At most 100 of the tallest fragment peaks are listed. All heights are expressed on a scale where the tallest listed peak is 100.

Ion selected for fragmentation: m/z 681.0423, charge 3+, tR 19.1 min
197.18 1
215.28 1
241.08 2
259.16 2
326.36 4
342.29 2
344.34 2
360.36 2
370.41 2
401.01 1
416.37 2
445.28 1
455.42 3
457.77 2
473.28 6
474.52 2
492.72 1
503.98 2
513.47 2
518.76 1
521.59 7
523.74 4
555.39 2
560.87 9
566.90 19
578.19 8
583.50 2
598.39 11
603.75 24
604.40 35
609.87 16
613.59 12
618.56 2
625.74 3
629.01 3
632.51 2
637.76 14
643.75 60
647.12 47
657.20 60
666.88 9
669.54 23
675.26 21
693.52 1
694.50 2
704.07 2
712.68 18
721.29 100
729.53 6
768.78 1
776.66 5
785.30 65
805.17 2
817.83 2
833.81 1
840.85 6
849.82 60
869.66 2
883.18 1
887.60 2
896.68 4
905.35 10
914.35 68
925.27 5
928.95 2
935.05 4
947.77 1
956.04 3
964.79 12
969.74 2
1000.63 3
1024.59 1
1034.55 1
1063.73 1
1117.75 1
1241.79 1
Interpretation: LTEEKQSAIQLNNRLQR
Estimated confidence: firm
Elemental formula: C85H149N29O29; Precursor error: -1.2 ppm; Explained intensity: 66%; Bond coverage: 9 of 16; Order taken from the database: Q10-R17
Peak labels:
b4	473.28
y8++	521.59
y13+++	523.74
y4-NH3	555.39
y14-H2O+++	560.87
y14+++	566.90
y9++	578.19
y15+++	609.87
y10++	613.59
y16+++	643.75
y11++	657.20
parent-H2O+++	675.26
y12++	721.29
b6	729.53
y13++	785.30
y14++	849.82
b8	887.60
y15-H2O++ or y15-NH3++	905.35
y15++	914.35
y16++	964.79
b9	1000.63

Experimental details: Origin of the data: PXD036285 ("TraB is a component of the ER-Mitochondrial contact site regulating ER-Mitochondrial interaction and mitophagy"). This one is from Arabidopsis thaliana. Experimental condition: material: cell suspension culture; strain: PSB-D. Digested with trypsin. Spectra were acquired on LTQ Orbitrap Velos. MS2 resolution: low (0.5 m/z tolerance).